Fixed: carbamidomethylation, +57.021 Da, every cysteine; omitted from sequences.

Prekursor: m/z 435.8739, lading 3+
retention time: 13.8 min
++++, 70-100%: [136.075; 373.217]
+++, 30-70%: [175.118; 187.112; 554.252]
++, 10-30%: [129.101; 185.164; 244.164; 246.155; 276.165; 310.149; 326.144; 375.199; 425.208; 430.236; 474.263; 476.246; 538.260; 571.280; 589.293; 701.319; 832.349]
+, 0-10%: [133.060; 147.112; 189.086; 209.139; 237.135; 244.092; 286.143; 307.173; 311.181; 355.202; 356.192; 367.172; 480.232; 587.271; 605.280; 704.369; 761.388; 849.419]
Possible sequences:
1) TSHVEYDTPTR (99%)
Chemical formula: C55H84N16O21; Monoisotopic mass: 1304.5997 Da; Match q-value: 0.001; Precursor neutral mass: 1304.600 Da; Peptide ends: one end was not made by the enzyme; Order not shown by the fragments: T1-S2
Peak annotations: 175.118 is y(1)+; 276.165 is y(2)+; 373.217 is y(3)+; 187.112 is y(3)++; 474.263 is y(4)+; 589.293 is y(5)+; 189.086 is b(2)+; 326.144 is b(3)+; 425.208 is b(4)+; 554.252 is b(5)+; 832.349 is b(7)+; 355.202 is y(3)-H2O+; 356.192 is y(3)-NH3+; 571.280 is y(5)-H2O+; 286.143 is y(5)-H2O++; 209.139 is internal HV-CO; 237.135 is internal HV; 136.075 is imm Y

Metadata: Protease for the digest: trypsin. Which instrument and fragmentation? Orbitrap Exploris 480 and HCD.